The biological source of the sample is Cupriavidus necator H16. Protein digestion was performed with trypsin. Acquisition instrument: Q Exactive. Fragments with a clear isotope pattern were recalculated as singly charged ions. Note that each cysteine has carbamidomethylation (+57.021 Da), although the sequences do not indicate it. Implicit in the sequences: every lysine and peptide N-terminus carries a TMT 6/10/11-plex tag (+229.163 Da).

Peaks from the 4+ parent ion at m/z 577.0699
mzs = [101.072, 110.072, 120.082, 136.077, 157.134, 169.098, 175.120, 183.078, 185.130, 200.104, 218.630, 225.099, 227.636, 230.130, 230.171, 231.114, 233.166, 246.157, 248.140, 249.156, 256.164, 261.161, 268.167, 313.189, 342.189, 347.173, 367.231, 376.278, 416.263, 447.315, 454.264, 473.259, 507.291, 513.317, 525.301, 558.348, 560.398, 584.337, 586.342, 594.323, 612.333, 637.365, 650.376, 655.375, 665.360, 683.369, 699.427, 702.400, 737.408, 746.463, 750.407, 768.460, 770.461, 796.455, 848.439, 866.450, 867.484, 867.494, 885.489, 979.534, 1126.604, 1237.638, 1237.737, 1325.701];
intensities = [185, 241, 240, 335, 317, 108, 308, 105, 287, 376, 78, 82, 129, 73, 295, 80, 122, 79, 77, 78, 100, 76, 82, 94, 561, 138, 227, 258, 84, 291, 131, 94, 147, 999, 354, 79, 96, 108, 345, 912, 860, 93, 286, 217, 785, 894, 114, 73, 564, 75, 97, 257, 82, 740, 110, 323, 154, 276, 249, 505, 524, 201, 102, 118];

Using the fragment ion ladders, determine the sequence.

The precursor m/z of 577.0699 at charge 4+ translates to a neutral mass of 2304.250 Da.

Stepping through the y ions from the C-terminus, beginning from water plus a proton (19.018):
y1 175.120: +156.102 = R
y2 246.157: +71.037 = A
y4 416.263: +170.106 = a gap consistent with A + V, or G + L/I
y5 513.317: +97.054 = P
y6 650.376: +137.059 = H
y7 737.408: +87.032 = S
y8 866.450: +129.042 = E
y9 979.534: +113.084 = L/I
y10 1126.604: +147.070 = F
y12 1325.701: +199.097 = a gap consistent with A + Q
What remains between the final y ion and the whole peptide (MH+)? 979.56 = a gap, left open

Stepping through the b ions from the N-terminus, beginning from a proton (1.007):
b1 367.231: +366.224 = H with the terminal +229.16
b2 454.264: +87.033 = S
b3 525.301: +71.037 = A
b4 612.333: +87.032 = S
b5 683.369: +71.036 = A
b6 796.455: +113.086 = L/I
b7 867.484: +71.029 = A

Across the two ladders, b 867.484 to the complement of y 1325.701: 113.08 = L/I

From these steps alone: HSASALAL[199.097 Da]FLESHP[170.106 Da]AR. Mass does not tell L from I, so L stands for either.

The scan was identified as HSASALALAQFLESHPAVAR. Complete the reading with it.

- AQ: calculated 199.096, observed 199.097
- AV: calculated 170.106, observed 170.106
The peptide's calculated mass is 2304.254 Da.

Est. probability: 0.99
Marked peaks: y5 = 513.317, b5 = 683.369, b4 = 612.333, b5-H2O = 665.360, b6 = 796.455, y7 = 737.408, b5^2 = 342.189, y10 = 1126.604, y9 = 979.534, internal AQ = 200.104, b3 = 525.301, y8 = 866.450, internal AL-CO = 157.134, y1 = 175.120, cleaved tag = 230.171, internal AL = 185.130, y6 = 650.376, a6 = 768.460, H immonium = 110.072, F immonium = 120.082, b1 = 367.231, a5 = 655.375, y11-NH3 = 1237.638, Q immonium = 101.072, b7 = 867.484, b3-H2O = 507.291, internal AQF = 347.173, b2 = 454.264, b2^2 = 227.636, internal FL-CO = 233.166, y12 = 1325.701, y8-H2O = 848.439, a4 = 584.337, internal PA = 169.098, internal LAQ = 313.189, y4 = 416.263, internal PAV = 268.167, internal SH = 225.099, y2 = 246.157, b2-H2O^2 = 218.630, internal FL = 261.161